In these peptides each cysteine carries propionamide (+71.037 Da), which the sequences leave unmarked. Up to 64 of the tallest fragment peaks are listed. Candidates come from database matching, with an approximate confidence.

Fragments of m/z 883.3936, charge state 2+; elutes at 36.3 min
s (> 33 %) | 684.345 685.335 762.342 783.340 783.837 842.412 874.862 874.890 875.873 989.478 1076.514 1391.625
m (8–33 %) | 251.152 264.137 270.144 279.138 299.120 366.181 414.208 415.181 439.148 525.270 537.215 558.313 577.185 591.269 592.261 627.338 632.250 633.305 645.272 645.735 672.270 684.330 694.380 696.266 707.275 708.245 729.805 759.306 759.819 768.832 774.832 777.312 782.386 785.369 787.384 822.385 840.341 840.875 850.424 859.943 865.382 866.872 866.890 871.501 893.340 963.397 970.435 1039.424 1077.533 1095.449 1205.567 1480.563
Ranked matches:
1) SLCGEESFGTGSDHIR (prob. 90%)
PTMs: only the fixed ones
Calculated mass: 1764.7737 Da
Precursor error: -0.6 ppm
Bonds covered: 7 of 15
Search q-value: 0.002
Protein: Phosphoglucomutase-1 (PGM1, P36871)
Species: Homo sapiens
Peptide ends: one end was not made by the enzyme
Order not fixed by the main ion series: S1-L2, G4-E5, G9-T10, G11-R16
Peaks accounted for: y14^2+ isotope = 783.837, y14^2+ = 783.340, y10 = 1076.514, y9 = 989.478, y13 = 1391.625, prec-NH3^2+ = 874.890, y6 = 684.345, y8 = 842.412, b7-H2O = 759.306, y14-NH3^2+ = 774.832, b7 = 777.312, b6-H2O = 672.270, y11 = 1205.567, b9-H2O = 963.397, internal DHI = 366.181

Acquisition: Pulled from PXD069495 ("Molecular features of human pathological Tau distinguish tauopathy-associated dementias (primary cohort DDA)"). Species: Homo sapiens. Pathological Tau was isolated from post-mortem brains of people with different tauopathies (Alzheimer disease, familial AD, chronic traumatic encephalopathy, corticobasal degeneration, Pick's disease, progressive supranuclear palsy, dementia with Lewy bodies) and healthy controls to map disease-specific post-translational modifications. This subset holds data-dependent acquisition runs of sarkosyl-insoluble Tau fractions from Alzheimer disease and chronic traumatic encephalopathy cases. Sample details: material: cerebral cortex; clinical group: Alzheimer disease; extract: sarkosyl-insoluble fraction. Proteins were cut into peptides with trypsin. MS/MS acquired on timsTOF Pro.